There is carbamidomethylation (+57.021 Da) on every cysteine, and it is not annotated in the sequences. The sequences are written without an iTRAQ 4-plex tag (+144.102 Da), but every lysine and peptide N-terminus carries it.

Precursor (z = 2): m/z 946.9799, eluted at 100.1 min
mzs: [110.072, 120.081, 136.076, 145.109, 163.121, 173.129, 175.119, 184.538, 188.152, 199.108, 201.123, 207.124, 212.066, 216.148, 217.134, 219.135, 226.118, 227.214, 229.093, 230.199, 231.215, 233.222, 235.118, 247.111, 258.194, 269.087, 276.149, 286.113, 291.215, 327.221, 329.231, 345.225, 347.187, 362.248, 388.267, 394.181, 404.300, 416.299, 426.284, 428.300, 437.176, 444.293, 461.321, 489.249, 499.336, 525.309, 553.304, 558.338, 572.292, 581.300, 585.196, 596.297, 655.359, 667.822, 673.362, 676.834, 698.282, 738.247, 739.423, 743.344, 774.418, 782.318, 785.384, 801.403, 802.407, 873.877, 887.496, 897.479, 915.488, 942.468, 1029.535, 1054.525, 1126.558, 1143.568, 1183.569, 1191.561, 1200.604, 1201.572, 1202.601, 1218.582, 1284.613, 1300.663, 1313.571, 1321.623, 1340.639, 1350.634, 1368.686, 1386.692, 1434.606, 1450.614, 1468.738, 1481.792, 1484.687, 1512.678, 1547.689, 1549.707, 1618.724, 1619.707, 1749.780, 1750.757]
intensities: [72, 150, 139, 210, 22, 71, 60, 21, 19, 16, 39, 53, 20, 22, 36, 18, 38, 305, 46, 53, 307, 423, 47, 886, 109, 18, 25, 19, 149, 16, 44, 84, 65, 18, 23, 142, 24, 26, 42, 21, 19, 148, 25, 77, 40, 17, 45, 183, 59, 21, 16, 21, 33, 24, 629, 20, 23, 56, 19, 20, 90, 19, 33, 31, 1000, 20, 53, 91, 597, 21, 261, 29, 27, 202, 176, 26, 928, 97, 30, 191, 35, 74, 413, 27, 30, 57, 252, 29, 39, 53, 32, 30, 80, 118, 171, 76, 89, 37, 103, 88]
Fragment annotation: 247.111 is y2+ +PM | 394.181 is y3+ +F | 258.194 is b1+ +L | 345.225 is b2+ +S | 444.293 is b3+ +V | 558.338 is b4+ +N | 673.362 is b5+ +D | 802.407 is b6+ +E | 915.488 is b7+ +I | 1029.535 is b8+ +N | 1143.568 is b9+ +N | 1200.604 is b10+ +G | 1386.692 is b12+ +VS | 1202.601 is y11-H2O+ | 1618.724 is y15-NH3+ | 426.284 is b3-H2O+ | 655.359 is b5-H2O+ | 785.384 is b6-NH3+ | 897.479 is b7-H2O+ | 1126.558 is b9-NH3+ | 1183.569 is b10-NH3+ | 1368.686 is b12-H2O+ | 230.199 is a1+ | 416.299 is a3+ | 887.496 is a7+ | 173.129 is internal SI-CO | 201.123 is internal SI | 229.093 is internal NN | 286.113 is internal NNG | 120.081 is immonium F | 145.109 is intact tag
Best hit: LSVNDEINNGVSIFPM
Match probability: 0.99
Competing matches: none
PTMs: only the fixed ones
Share of listed intensity explained: 60%
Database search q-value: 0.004
Observed mass: 1891.945 Da
Peptide ends: one end was not made by the enzyme

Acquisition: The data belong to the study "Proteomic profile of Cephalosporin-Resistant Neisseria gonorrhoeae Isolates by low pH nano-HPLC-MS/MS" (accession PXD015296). The sample was prepared from Neisseria gonorrhoeae. Conditions of this sample: material: cells; medium: GC agar; time: 20 h growth; extract: whole-cell lysate, tryptic peptides; itraq channels: reference strain ATCC 49226 (114) and three cephalosporin-resistant clinical isolates (115, 116, 117). The digest was prepared with trypsin. Measured on Q Exactive.